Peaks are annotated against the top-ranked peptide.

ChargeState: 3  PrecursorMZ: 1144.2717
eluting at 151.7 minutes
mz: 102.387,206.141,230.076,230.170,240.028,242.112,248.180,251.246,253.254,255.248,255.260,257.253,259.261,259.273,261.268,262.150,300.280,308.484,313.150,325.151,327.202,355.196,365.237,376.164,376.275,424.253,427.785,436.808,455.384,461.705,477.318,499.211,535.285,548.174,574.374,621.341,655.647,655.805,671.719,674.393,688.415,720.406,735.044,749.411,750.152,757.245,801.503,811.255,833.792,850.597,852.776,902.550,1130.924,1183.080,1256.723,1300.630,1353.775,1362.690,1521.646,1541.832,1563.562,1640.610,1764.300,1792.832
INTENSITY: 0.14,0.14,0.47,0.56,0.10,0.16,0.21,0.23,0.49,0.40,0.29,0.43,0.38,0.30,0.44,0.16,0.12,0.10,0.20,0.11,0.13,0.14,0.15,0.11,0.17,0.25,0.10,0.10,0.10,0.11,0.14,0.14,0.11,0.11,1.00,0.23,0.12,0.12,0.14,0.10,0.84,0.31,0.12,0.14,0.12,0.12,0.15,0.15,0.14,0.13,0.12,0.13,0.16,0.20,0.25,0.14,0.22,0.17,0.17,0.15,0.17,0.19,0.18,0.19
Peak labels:
m/z 574.374: y3
m/z 688.415: y4
m/z 230.170: cleaved tag
m/z 1256.723: y10
m/z 1353.775: y11
m/z 313.150: internal NPT
m/z 376.275: y1
m/z 242.112: internal PSG
m/z 801.503: y5
m/z 355.196: internal PSGI
m/z 477.318: y2
m/z 902.550: y6
Interpretation: [+229.1629]-NDVGTGSSNQVYLDIIGDPPSGITINPTK[+229.1629] - high
Protein match: Hemicentin (MGAL_10B047027, A0A8B6FU41); Taxon: Mytilus galloprovincialis; Order taken from the database: N1-D18, P20-I23

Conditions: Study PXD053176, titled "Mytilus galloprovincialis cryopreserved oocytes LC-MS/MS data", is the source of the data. Taxon: Mytilus galloprovincialis. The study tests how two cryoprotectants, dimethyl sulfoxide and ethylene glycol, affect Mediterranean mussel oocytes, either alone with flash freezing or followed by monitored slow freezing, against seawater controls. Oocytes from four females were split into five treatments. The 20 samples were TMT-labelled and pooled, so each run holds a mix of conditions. Conditions of this sample: material: oocytes; multiplexed conditions: seawater control, DMSO 1.5 M, ethylene glycol 1.5 M, each cryoprotectant with flash freezing or monitored slow freezing; fraction: 5. The digestion used trypsin. Source instrument: LTQ Orbitrap Elite.